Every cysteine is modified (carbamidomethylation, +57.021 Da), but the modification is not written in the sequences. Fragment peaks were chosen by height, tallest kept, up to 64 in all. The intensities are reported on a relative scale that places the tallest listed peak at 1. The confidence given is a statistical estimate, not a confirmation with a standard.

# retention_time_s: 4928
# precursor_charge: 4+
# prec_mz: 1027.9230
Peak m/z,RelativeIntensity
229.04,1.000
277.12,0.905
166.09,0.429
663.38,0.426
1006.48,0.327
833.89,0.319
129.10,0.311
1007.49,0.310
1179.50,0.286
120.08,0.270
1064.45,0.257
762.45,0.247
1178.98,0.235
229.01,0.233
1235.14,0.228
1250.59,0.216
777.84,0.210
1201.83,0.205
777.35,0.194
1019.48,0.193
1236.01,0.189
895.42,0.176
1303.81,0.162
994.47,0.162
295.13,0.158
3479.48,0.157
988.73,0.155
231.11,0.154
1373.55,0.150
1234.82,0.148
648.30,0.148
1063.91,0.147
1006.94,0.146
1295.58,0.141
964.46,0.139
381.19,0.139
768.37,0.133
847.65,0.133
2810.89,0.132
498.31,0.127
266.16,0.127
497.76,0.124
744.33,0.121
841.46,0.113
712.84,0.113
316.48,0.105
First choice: KHDEEQKVWDEEIDDDDDDNCNNDEDEVRVIEF
P(correct): 90%
Monoisotopic mass: 4107.6672 Da | Share of listed intensity explained: 45% | Bonds covered: 15 of 32 | Protein match: Ermin (ERMN, Q8TAM6) | Protein positions: 174-206 | Taxon: Homo sapiens | Order not fixed by the main ion series: K1-H2, E4-K7, W9-D10, C21-N23, D24-E27, R29-I31
Assigned peaks: y2-H2O = 277.12, y1 = 166.09, y5 = 663.38, b13++ = 833.89, imm F = 120.08, y6 = 762.45, b19++ = 1178.98, y10 = 1250.59, b12++ = 777.35, b20++ = 1236.01, b7 = 895.42, y2 = 295.13, b10++ = 648.30, b10 = 1295.58, b3 = 381.19, internal RVIE = 498.31, b2 = 266.16, b8++ = 497.76, b11++ = 712.84

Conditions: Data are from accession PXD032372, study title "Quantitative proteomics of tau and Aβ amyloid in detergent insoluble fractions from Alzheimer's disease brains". The sample was sourced from Homo sapiens. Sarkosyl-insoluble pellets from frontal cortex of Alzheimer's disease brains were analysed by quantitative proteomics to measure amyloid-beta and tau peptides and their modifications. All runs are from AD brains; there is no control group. Conditions of this sample: material: frontal cortex; clinical group: Alzheimer's disease. The digestion used Lys-N. Measured on Orbitrap Eclipse (HCD).